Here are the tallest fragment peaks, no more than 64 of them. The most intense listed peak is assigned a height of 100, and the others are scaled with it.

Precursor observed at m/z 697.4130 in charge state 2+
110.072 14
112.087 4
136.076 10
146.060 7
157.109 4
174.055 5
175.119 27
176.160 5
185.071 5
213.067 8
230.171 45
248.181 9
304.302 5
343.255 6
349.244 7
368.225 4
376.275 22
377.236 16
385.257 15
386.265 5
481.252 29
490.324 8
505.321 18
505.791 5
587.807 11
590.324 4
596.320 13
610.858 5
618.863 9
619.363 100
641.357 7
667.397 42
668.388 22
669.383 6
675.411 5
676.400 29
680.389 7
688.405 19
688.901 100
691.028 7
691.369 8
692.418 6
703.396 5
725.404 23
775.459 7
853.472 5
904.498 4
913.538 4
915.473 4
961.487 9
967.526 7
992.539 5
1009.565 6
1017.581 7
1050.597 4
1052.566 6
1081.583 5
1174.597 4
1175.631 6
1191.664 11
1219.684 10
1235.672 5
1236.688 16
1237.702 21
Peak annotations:
175.119: y1+ +R
385.257: y3+ +PI
775.459: y6+ +AYR
904.498: y7+ +E
1017.581: y8+ +L
377.236: b1+ +[TMT6plex]-F
490.324: b2+ +L
619.363: b3+ +E
853.472: b5+ +AY
1009.565: b6+ +R
1219.684: b8+ +PI
157.109: y1-H2O+
368.225: y3-NH3+
992.539: b6-NH3+
349.244: a1+
688.405: p-H2O++
688.901: p-NH3++
112.087: immonium R-NH3
136.076: immonium Y
230.171: cleaved tag
Ranked matches:
  [TMT6plex]-FLEAYRPIR, 98%
Modifications: a TMT 6/10/11-plex tag on the N-terminus
Molecular formula: C63[13C]4H105N16[15N]O15
Calculated monoisotopic mass: 1392.8081 Da
Error: +2.4 ppm
Share of listed intensity explained: 47%
Bonds covered: 6 of 8
Protein match: Transitional endoplasmic reticulum ATPase (Vcp, P46462)
Organism: Rattus norvegicus
Observed mass: 1392.811 Da

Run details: Material from Rattus norvegicus was analysed. Sample conditions: material: adenohypophysis; multiplexed conditions: negative control and GnRH (gonadorelin) treated. The protease used was trypsin. Acquisition details: instrument Q Exactive HF, fragmentation HCD.